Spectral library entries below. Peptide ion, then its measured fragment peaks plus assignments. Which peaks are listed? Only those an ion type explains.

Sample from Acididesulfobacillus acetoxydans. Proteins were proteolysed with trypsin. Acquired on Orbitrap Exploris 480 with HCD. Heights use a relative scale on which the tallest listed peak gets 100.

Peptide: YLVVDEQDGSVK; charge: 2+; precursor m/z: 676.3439
101.072   7 [Imm-Q]
129.103   15 [y1-H2O]
136.076   59 [Imm-Y]
147.113   11 [y1]
171.150   15 [int VV-CO]
199.146   6 [int VV]
217.085   5 [int DE-CO]
245.079   5 [int DE]
249.161   98 [a2]
277.156   100 [b2]
376.225   22 [b3]
390.237   17 [y4]
505.268   9 [y5]
633.319   9 [y6]
667.344   6 [prec-H2O^2]
762.366   22 [y7]
877.395   68 [y8]
976.464   96 [y9]
1075.532   79 [y10]
Confidence in the match: 99%